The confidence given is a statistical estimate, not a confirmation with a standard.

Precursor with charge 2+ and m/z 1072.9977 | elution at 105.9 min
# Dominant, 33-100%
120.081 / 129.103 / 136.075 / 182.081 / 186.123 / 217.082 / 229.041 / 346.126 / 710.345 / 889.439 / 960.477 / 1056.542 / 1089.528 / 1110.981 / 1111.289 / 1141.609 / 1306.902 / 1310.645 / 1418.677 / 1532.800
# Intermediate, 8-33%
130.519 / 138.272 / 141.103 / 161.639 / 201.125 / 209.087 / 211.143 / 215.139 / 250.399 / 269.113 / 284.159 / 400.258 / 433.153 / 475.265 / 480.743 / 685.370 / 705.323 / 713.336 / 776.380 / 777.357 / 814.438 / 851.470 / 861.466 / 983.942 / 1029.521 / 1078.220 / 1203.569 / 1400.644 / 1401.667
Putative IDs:
1) (cam)-KAAFDDAIAELDTLSEESY: 40%
2) K(cam)AAFDDAIAELDTLSEESY: 30%
3) KAAFD(cam)DAIAELDTLSEESY: 5%
4) KAAFDD(cam)AIAELDTLSEESY: 5%
Localization is not certain.
Protein match: 14-3-3 protein epsilon (YWHAE, P62258); Observed mass: 2143.981 Da
Fragment annotation (best match): 182.081: y1; 269.113: y2; 186.123: b1; 475.265: b4; 705.323: b6; 889.439: b8; 960.477: b9; 480.743: b9++; 1089.528: b10; 1418.677: b13; 1401.667: b13-NH3; 346.126: internal SEE; 433.153: internal SEES; 120.081: F immonium; 136.075: Y immonium

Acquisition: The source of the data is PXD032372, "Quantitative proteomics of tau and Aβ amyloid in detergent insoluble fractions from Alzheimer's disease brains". Derived from Homo sapiens. Digestion protease: Lys-N. Mass spectrometer: Orbitrap Eclipse. Fragmentation method: HCD.